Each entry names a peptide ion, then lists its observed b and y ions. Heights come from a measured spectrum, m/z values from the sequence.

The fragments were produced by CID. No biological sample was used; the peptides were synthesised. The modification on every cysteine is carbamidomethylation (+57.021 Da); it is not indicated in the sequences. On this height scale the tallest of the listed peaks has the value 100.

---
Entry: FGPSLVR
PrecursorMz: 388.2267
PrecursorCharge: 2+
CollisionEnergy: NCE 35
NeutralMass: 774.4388
mz: [175.119, 205.097, 274.187, 286.182, 314.692, 474.303, 502.266, 571.356, 601.334, 628.378]
RelativeIntensity: [2, 9, 3, 100, 2, 3, 1, 18, 1, 7]
ann: ["y1", "b2", "y2", "y5++", "y6++", "y4", "b5", "y5", "b6", "y6"]

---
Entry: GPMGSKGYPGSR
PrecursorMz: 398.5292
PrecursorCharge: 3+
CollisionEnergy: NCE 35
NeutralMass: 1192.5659
mz: [155.081, 208.616, 262.151, 286.122, 290.148, 319.172, 343.143, 382.706, 389.681, 416.225, 426.222, 430.175, 438.208, 454.733, 466.718, 520.253, 558.270, 615.292, 636.310, 778.355]
RelativeIntensity: [15, 60, 2, 8, 2, 19, 2, 4, 22, 69, 9, 1, 4, 97, 2, 100, 2, 2, 3, 19]
ann: ["b2", "y4++", "y2", "b3", "y5++", "y3", "b4", "y7++", "b8++", "y4", "y8++", "b5", "b9++", "y9++", "b10++", "y10++", "b6", "b7", "y6", "b8"]

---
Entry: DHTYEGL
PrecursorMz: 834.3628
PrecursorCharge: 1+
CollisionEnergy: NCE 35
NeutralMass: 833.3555
mz: [253.093, 318.166, 354.141, 481.229, 517.204, 582.277, 646.247, 703.268, 719.336]
RelativeIntensity: [14, 8, 24, 6, 22, 14, 100, 35, 16]
ann: ["b2", "y3", "b3", "y4", "b4", "y5", "b5", "b6", "y6"]

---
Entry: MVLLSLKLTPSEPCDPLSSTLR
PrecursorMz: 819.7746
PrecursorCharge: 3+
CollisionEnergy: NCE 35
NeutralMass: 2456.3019
mz: [344.200, 387.229, 389.251, 457.284, 476.283, 524.758, 544.316, 563.315, 573.285, 637.806, 656.881, 657.400, 676.399, 681.322, 705.407, 729.848, 773.452, 780.372, 785.495, 836.914, 842.936, 888.479, 891.462, 898.579, 900.962, 957.504, 991.521, 999.627, 1001.020, 1035.036, 1048.509, 1057.562, 1096.680, 1114.104, 1142.102, 1145.562, 1163.638, 1183.712, 1312.755]
RelativeIntensity: [3, 2, 1, 2, 2, 1, 2, 4, 49, 1, 8, 8, 2, 2, 3, 100, 15, 16, 5, 4, 1, 8, 1, 7, 5, 7, 4, 46, 37, 2, 6, 11, 1, 22, 1, 21, 2, 2, 22]
ann: ["b3", "y7++", "y3", "b4", "y4", "y9++", "b5", "y5", "y10++", "y11++", "b12++", "b6", "y6", "y12++", "b13++", "y13++", "y7", "y14++", "b7", "y15++", "b15++", "y8", "b16++", "b8", "y16++", "y17++", "b18++", "b9", "y18++", "b19++", "y9", "y19++", "b10", "y20++", "b21++", "y10", "y21++", "b11", "b12"]

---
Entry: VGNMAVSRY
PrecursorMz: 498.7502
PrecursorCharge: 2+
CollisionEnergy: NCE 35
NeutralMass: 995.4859
mz: [157.097, 182.081, 271.140, 298.164, 338.182, 363.684, 402.181, 408.213, 420.705, 425.214, 449.216, 473.218, 524.283, 572.286, 595.320, 659.318, 726.360, 815.419, 840.403, 897.425]
RelativeIntensity: [2, 21, 18, 1, 15, 1, 19, 15, 8, 77, 3, 32, 86, 14, 100, 2, 20, 28, 9, 9]
ann: ["b2", "y1", "b3", "y5++", "y2", "y6++", "b4", "b8++", "y7++", "y3", "y8++", "b5", "y4", "b6", "y5", "b7", "y6", "b8", "y7", "y8"]

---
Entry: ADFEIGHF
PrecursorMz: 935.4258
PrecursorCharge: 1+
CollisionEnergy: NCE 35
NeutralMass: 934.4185
mz: [303.145, 360.167, 463.182, 473.251, 576.266, 602.293, 633.288, 749.362, 770.347, 864.389]
RelativeIntensity: [14, 21, 3, 24, 5, 6, 7, 85, 100, 2]
ann: ["y2", "y3", "b4", "y4", "b5", "y5", "b6", "y6", "b7", "y7"]

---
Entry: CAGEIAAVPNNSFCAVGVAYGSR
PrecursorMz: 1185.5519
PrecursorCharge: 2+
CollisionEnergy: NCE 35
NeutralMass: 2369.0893
mz: [418.139, 482.236, 531.223, 553.273, 602.260, 673.297, 709.363, 772.366, 799.873, 808.431, 869.419, 879.468, 1039.499, 1070.018, 1273.599, 1387.642, 1562.673, 1598.738, 1661.741, 1697.806, 1768.844, 1817.831, 1839.881]
RelativeIntensity: [1, 1, 2, 7, 3, 8, 9, 25, 2, 3, 2, 2, 4, 1, 2, 2, 1, 100, 4, 8, 4, 4, 2]
ann: ["b4", "y4", "b5", "y5", "b6", "b7", "y7", "b8", "y15++", "y8", "b9", "y9", "y10", "y21++", "y12", "y13", "b15", "y15", "b16", "y16", "y17", "b18", "y18"]

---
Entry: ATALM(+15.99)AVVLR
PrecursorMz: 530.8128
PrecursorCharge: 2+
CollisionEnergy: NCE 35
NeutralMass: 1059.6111
mz: [173.092, 175.119, 244.129, 288.203, 352.710, 357.213, 387.271, 409.252, 444.770, 486.340, 495.294, 504.249, 557.377, 575.286, 674.354, 704.412, 773.423, 817.496, 886.507, 888.534]
RelativeIntensity: [5, 17, 7, 51, 9, 15, 100, 27, 78, 44, 11, 23, 64, 15, 53, 88, 32, 26, 23, 35]
ann: ["b2", "y1", "b3", "y2", "y6++", "b4", "y3", "y7++", "y8++", "y4", "y9++", "b5", "y5", "b6", "b7", "y6", "b8", "y7", "b9", "y8"]

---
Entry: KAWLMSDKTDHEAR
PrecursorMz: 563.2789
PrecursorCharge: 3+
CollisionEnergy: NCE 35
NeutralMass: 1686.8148
mz: [175.119, 200.139, 246.156, 256.632, 314.146, 359.191, 364.670, 375.199, 386.219, 416.705, 428.717, 480.752, 486.231, 499.303, 512.258, 529.747, 531.276, 588.790, 595.267, 627.284, 630.343, 651.809, 657.319, 717.375, 721.840, 728.332, 744.849, 757.359, 780.367, 832.402, 856.427, 960.497, 971.454, 1058.486, 1189.527]
RelativeIntensity: [3, 2, 13, 7, 2, 1, 6, 4, 3, 1, 19, 3, 2, 10, 23, 12, 18, 12, 20, 10, 4, 26, 4, 3, 23, 13, 63, 4, 100, 11, 4, 4, 2, 3, 1]
ann: ["y1", "b2", "y2", "y4++", "y5++", "b6++", "y6++", "y3", "b3", "b7++", "y7++", "b8++", "y8++", "b4", "y4", "y9++", "b9++", "b10++", "y10++", "y5", "b5", "y11++", "b11++", "b6", "b12++", "y6", "y12++", "b13++", "y13++", "b7", "y7", "b8", "y8", "y9", "y10"]